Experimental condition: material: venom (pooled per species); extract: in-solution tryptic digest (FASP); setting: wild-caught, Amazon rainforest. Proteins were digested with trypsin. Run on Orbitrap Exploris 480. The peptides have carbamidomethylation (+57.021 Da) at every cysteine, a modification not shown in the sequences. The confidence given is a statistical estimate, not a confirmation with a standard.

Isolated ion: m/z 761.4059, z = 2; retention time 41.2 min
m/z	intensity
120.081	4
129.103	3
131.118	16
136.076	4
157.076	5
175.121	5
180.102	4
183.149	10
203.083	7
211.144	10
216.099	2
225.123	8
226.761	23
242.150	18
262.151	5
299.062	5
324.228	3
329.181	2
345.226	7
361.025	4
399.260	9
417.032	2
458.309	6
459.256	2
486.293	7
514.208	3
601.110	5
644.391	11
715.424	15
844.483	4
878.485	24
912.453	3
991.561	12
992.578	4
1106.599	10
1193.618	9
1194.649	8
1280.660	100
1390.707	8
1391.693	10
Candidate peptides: {"IQSSDLYAWIGLR": "99%"}
Monoisotopic mass: 1520.7987 Da
Matched intensity: 64%
Cleavages seen: 10 of 12
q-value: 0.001
Precursor neutral mass: 1520.797 Da
Order taken from the database: I1-Q2, G11-L12
Fragment annotation:
| m/z | ion |
|---|---|
| 1280.660 | y11+ |
| 878.485 | y7+ |
| 242.150 | b2+ |
| 715.424 | y6+ |
| 991.561 | y8+ |
| 644.391 | y5+ |
| 1391.693 | y12-NH3+ |
| 1106.599 | y9+ |
| 1193.618 | y10+ |
| 1390.707 | y12-H2O+ |
| 225.123 | b2-NH3+ |
| 345.226 | y3+ |
| 458.309 | y4+ |
| 175.121 | y1+ |
| 136.076 | Imm-Y |
| 514.208 | b5-NH3+ |
| 329.181 | b3+ |
| 216.099 | int(QS) |